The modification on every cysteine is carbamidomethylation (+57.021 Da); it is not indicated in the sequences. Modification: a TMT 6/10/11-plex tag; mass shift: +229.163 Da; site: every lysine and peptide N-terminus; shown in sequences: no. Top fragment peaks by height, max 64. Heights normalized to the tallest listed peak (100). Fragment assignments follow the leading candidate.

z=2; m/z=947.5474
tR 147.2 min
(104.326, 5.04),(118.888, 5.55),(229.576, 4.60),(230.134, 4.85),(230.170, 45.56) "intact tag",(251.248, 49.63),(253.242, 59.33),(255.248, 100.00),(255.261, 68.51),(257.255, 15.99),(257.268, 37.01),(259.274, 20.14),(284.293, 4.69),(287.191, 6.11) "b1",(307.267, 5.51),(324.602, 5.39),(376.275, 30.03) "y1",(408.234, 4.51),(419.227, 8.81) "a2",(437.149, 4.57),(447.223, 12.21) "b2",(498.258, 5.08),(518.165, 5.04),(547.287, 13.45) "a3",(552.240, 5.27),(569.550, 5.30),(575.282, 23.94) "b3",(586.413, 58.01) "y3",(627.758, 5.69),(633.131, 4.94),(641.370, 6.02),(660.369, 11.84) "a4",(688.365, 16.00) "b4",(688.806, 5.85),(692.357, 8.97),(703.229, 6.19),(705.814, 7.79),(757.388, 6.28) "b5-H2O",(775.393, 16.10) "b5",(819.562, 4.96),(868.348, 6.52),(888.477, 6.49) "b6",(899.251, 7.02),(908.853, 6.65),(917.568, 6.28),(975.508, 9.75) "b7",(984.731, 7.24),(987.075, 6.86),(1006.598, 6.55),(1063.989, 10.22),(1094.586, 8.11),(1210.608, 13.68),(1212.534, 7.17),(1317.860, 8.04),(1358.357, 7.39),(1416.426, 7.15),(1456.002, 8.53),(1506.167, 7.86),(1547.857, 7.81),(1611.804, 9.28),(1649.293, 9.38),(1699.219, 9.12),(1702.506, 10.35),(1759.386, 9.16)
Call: GCQLSLSFSVPIK
Assignment confidence: 99%
Other candidates: none found
Theoretical neutral mass: 1893.0800 Da | Error: +0.2 ppm | Bonds covered: 9 of 12 | Source protein: Kynureninase (KYNU, A0A3Q2EKS6) | Precursor neutral mass: 1893.080 Da | Order taken from the database: F8-V10, P11-I12

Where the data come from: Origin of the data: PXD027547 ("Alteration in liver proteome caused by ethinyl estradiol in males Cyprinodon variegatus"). Source species: Cyprinodon variegatus. Sample details: run type: fraction series; material: liver; sex: male; TMT mix: 5 ethinyl estradiol 100 ng/L pools and 5 solvent control (DMSO) pools; time: 7 days exposure. Protein cleavage by trypsin. Analysis was carried out on LTQ Orbitrap Elite.